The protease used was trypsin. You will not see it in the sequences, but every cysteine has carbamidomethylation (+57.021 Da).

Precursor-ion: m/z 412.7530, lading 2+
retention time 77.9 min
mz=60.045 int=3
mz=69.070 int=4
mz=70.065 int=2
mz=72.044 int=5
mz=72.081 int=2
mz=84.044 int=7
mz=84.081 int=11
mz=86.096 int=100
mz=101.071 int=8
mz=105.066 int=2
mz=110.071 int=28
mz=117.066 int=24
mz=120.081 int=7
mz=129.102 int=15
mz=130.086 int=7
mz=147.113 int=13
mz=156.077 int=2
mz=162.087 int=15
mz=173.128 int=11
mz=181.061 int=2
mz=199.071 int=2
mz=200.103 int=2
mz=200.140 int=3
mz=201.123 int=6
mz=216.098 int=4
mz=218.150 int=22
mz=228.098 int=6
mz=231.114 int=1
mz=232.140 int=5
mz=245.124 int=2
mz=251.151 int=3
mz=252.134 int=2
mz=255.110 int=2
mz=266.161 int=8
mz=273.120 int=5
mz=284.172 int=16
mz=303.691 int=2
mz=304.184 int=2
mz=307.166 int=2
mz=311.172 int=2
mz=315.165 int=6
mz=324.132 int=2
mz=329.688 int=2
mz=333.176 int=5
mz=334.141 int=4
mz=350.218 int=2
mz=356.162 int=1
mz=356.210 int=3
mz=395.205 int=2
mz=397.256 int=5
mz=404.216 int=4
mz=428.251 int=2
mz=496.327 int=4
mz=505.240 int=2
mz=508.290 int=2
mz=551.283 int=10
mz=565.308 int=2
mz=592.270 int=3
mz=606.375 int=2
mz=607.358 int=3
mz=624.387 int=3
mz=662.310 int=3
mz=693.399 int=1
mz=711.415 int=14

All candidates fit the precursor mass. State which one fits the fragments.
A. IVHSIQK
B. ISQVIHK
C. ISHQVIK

ISQVIHK, labeled B.

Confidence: near certain
Assigned peaks: immonium S at 60.045; immonium V at 72.081; immonium Q-17 at 84.044; immonium K-17 at 84.081; immonium L/I at 86.096; immonium Q at 101.071; immonium H at 110.071; y1-18 at 129.102; y1-17 at 130.086; y1 at 147.113; a2 at 173.128; b2 at 201.123; int SQ at 216.098; int IH at 251.151; y2-18 at 266.161; y2 at 284.172; y5-17^2 at 304.184; b3-18 at 311.172; int SQV at 315.165; int VIH at 350.218; y6^2 at 356.210; y3 at 397.256; b4 at 428.251; y4 at 496.327; y5-17 at 607.358; y5 at 624.387; y6-18 at 693.399; y6 at 711.415
Another precursor seems to contribute: HGSLIHSASDGR (3+, m/z 412.87): y2 at 232.140; b4 at 395.205; y5 at 505.240; b5 at 508.290; y6 at 592.270